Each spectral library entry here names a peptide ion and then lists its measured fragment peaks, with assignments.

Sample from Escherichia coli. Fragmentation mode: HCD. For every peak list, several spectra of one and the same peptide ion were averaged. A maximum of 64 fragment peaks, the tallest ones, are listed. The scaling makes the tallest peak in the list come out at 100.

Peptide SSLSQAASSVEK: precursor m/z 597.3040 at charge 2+
{86.097, 100} = imm L/I
{906.449, 38} = y9
{691.362, 34} = y7
{129.102, 26} = y1-H2O
{270.145, 23} = b3-H2O
{620.323, 21} = y6
{147.113, 19} = y1
{84.081, 17} = imm K-NH3
{101.071, 14} = imm Q
{549.287, 14} = y5
{84.045, 14} = imm E-H2O
{175.071, 13} = b2
{114.091, 12}
{175.119, 12}
{819.418, 9} = y8
{173.128, 9}
{200.103, 9} = internal QA
{142.086, 9}
{401.209, 8} = y8-H2O²⁺
{802.392, 7} = y8-NH3
{159.076, 7} = internal AS
{147.076, 7} = a2
{97.220, 7}
{764.429, 7}
{276.155, 7} = y2
{110.071, 7}
{991.469, 7}
{130.086, 7} = y1-NH3
{204.134, 7}
{136.076, 6}
{258.144, 6} = y2-H2O
{216.098, 6} = internal SQ
{462.255, 6} = y4
{143.117, 5}
{496.238, 5}
{120.081, 5}
{288.155, 4} = b3
{715.372, 4}
{187.071, 4}
{141.066, 4} = internal AS-H2O
{199.108, 4}
{129.066, 3}
{183.149, 3}
{199.071, 3}
{178.053, 3}
{240.135, 3}
{242.149, 3}
Reliability: 99%